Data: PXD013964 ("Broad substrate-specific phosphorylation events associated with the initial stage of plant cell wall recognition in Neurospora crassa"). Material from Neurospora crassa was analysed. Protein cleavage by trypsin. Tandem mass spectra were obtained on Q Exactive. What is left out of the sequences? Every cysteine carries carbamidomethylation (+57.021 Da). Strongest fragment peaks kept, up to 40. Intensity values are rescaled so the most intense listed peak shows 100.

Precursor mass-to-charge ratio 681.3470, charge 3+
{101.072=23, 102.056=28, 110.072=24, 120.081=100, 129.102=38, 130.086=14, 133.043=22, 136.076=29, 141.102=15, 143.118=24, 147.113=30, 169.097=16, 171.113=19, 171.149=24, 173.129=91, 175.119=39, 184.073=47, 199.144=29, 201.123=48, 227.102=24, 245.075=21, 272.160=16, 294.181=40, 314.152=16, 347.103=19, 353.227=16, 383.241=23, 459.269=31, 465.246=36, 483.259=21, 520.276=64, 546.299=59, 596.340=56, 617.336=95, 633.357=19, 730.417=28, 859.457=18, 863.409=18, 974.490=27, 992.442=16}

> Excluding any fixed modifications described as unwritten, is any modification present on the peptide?
Modifications to report: none.

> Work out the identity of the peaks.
{"y1+ +R": 175.12, "y4+ +GLN": 459.27, "y5+ +S": 546.30, "y6+ +A": 617.34, "y7+ +I": 730.42, "y8+ +E": 859.46, "y9+ +D": 974.49, "b5+": 483.26, "b6+ +I": 596.34, "b5-H2O+": 465.25, "int(LSA)": 272.16, "int(CAD)": 347.10, "immonium Q": 101.07, "immonium E": 102.06, "immonium C(cam)": 133.04}

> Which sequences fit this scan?
1. NPLSAILQCADEIASGLNR (0.99)

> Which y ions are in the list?
y1, y4, y5, y6, y7, y8 and y9.